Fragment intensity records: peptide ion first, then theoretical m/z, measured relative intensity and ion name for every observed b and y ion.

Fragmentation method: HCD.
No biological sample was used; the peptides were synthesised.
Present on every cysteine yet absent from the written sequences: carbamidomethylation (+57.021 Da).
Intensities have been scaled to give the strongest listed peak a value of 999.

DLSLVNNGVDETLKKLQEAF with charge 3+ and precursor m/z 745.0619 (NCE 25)
166.09 : 274 (y1);
229.12 : 312 (b2);
237.12 : 31 (y2);
316.15 : 219 (b3);
429.23 : 102 (b4);
528.30 : 123 (b5);
603.84 : 43 (y10 2+);
661.35 : 37 (y11 2+);
735.40 : 91 (y6);
739.40 : 318 (y13 2+);
796.42 : 110 (y14 2+);
853.44 : 840 (y15 2+);
902.98 : 999 (y16 2+);
959.52 : 319 (y17 2+);
1003.03 : 924 (y18 2+)

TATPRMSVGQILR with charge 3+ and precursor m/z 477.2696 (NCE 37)
173.09 : 523 (b2);
175.12 : 586 (y1);
274.14 : 47 (b3);
288.20 : 210 (y2);
401.29 : 235 (y3);
529.35 : 130 (y4);
530.31 : 51 (y9 2+);
578.83 : 999 (y10 2+);
586.37 : 520 (y5);
629.36 : 650 (y11 2+);
664.88 : 369 (y12 2+);
745.37 : 56 (b7);
772.47 : 195 (y7);
901.46 : 28 (b9);
903.51 : 328 (y8)

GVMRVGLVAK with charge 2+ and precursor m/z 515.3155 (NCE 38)
147.11 : 633 (y1);
157.10 : 43 (b2);
218.15 : 391 (y2);
244.17 : 53 (y5 2+);
317.22 : 61 (y3);
357.21 : 21 (b7 2+);
437.27 : 19 (y8 2+);
444.24 : 110 (b4);
487.32 : 16 (y5);
543.31 : 40 (b5);
586.39 : 22 (y6);
600.33 : 236 (b6);
713.41 : 999 (b7);
812.48 : 474 (b8);
873.53 : 90 (y8);
883.52 : 185 (b9)

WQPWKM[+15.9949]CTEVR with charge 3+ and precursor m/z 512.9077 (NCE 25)
175.12 : 11 (y1);
274.19 : 32 (y2);
315.15 : 139 (b2);
403.23 : 8 (y3);
406.18 : 4 (y6 2+);
470.22 : 28 (y7 2+);
504.28 : 14 (y4);
563.26 : 42 (y8 2+);
611.79 : 999 (y9 2+);
664.31 : 17 (y5);
675.82 : 3 (y10 2+);
811.34 : 24 (y6);
939.44 : 30 (y7)

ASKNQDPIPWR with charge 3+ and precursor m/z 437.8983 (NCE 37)
159.08 : 38 (b2);
175.12 : 359 (y1);
181.10 : 8 (y2 2+);
229.63 : 62 (y3 2+);
265.14 : 8 (b5 2+);
287.17 : 19 (b3);
322.65 : 44 (b6 2+);
361.20 : 117 (y2);
371.18 : 36 (b7 2+);
401.21 : 43 (b4);
458.25 : 999 (y3);
529.27 : 88 (b5);
571.34 : 34 (y4);
644.30 : 161 (b6);
668.39 : 176 (y5);
741.35 : 17 (b7);
783.41 : 5 (y6);
1025.52 : 7 (y8)